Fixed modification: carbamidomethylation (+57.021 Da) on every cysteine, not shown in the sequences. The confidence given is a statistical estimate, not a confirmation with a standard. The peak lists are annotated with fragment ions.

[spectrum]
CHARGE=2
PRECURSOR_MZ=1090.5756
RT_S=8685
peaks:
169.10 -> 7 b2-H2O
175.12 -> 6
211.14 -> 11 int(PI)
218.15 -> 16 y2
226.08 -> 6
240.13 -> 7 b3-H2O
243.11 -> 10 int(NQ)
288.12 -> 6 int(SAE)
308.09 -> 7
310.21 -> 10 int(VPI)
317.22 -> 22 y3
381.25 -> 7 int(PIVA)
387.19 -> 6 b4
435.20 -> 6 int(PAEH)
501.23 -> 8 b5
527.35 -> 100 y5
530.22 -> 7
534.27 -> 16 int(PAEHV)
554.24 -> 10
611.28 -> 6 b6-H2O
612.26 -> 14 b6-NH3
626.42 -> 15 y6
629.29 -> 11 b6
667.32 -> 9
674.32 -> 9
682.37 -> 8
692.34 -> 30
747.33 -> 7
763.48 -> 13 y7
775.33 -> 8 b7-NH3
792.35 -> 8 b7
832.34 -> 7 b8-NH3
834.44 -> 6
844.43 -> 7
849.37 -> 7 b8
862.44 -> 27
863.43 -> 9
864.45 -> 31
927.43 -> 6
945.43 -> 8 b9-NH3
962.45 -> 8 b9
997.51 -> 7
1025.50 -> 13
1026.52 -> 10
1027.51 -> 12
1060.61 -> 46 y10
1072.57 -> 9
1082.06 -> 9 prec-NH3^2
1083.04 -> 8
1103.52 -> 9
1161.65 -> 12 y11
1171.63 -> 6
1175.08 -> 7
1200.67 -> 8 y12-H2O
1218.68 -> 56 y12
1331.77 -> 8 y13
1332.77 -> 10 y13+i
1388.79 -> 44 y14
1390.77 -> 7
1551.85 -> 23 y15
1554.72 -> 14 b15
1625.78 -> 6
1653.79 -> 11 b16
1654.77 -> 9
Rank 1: VSAENQYGIGTPAEHVPIVAK - 0.99
Formula: C97H154N26O31
Theoretical neutral mass: 2179.1273 Da
Mass error: +4.3 ppm
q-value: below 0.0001
Source protein: Titin isoform X1 (ttn.1, A0AC58GHJ4)
Position in protein: 8131-8151
Observed mass: 2179.137 Da

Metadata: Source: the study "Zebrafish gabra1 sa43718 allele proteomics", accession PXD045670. The sample originates from Danio rerio. Recorded for this sample: material: whole brain homogenate. The protein sample was treated with trypsin for digestion. Spectra from Q Exactive.